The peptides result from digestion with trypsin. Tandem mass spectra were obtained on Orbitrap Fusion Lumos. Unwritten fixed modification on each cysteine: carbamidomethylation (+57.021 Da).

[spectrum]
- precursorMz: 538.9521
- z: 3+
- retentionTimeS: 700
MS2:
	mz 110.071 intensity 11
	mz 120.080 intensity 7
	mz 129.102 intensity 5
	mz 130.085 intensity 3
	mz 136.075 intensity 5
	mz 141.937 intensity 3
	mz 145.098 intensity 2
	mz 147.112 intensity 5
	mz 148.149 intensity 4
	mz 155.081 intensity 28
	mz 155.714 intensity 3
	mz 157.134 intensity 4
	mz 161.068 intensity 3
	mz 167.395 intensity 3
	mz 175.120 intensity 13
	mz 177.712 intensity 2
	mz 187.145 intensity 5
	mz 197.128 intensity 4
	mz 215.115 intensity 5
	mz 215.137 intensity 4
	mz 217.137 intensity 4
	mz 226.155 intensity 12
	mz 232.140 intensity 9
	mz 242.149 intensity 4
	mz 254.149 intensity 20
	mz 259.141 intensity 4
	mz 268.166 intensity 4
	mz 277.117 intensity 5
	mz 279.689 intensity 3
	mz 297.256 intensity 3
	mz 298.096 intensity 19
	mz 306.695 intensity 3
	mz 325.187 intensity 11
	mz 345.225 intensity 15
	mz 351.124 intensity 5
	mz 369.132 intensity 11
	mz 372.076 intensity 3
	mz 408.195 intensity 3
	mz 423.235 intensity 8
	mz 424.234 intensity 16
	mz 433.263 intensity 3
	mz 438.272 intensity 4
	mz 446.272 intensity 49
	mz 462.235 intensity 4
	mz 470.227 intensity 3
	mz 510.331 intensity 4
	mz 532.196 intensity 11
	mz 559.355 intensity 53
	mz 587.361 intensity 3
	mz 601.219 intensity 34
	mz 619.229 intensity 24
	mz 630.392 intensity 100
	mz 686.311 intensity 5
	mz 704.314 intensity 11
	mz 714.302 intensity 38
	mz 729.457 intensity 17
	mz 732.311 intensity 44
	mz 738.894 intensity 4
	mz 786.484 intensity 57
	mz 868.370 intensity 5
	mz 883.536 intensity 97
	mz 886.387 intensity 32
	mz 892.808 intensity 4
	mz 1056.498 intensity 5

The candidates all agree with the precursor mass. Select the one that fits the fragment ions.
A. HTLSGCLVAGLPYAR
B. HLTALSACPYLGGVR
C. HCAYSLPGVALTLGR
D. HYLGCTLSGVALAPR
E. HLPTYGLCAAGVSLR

Answer: C

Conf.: 99%
Peak labels:
imm H: 110.071
imm Y: 136.075
internal PG: 155.081
y1: 175.120
internal LT-28: 187.145
internal LT-18: 197.128
y2-17: 215.115
internal LT: 215.137
y2: 232.140
internal PGV: 254.149
internal LPG: 268.166
b2: 298.096
y6-18(2+): 306.695
internal PGVA: 325.187
y3: 345.225
b3-18: 351.124
b3: 369.132
y9-18(2+): 433.263
internal PGVAL: 438.272
y4: 446.272
b4: 532.196
y5: 559.355
b5-18: 601.219
b5: 619.229
y6: 630.392
a6: 704.314
b6-18: 714.302
y7: 729.457
b6: 732.311
y8: 786.484
b8-18: 868.370
y9: 883.536
b8: 886.387
b10: 1056.498